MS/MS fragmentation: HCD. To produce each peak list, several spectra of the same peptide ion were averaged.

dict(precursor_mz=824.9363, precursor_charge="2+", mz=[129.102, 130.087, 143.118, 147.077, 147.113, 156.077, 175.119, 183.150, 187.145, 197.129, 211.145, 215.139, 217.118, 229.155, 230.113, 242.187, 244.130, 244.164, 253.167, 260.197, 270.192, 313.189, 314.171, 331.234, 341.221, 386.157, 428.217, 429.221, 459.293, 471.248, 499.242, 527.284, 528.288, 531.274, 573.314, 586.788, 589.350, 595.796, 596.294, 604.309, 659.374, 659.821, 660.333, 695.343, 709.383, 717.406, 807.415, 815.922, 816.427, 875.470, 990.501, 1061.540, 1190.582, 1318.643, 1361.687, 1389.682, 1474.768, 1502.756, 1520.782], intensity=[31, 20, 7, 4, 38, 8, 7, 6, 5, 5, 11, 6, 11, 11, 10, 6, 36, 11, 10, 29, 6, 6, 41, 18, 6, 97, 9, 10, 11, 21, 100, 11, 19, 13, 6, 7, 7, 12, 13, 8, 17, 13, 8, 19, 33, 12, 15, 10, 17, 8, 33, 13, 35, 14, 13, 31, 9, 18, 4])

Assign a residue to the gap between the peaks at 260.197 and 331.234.
The gap amounts to 71.037; the matching residue is alanine (A) at residue mass 71.037.

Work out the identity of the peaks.
147.11 = y1; 260.20 = y2; 331.23 = y3; 459.29 = y4; 659.37 = y6; 270.19 = b2; 589.35 = b5; 717.41 = b6; 875.47 = b8; 990.50 = b9; 1061.54 = b10; 531.27 = b10++; 1190.58 = b11; 595.80 = b11++; 1318.64 = b12; 659.82 = b12++; 1389.68 = b13; 695.34 = b13++; 1502.76 = b14; 129.10 = y1-H2O; 130.09 = y1-NH3; 242.19 = y2-H2O; 253.17 = b2-NH3; 586.79 = b11-H2O++; 1361.69 = a13; 1474.77 = a14; 816.43 = p-NH3++; 313.19 = internal QAL; 596.29 = b11++ isotope; 660.33 = b12++ isotope

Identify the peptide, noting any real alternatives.
  LRFTAQGTDAEQALK - firm

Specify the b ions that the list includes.
b2, b5, b6, b8, b9, b10, b11, b12, b13 and b14.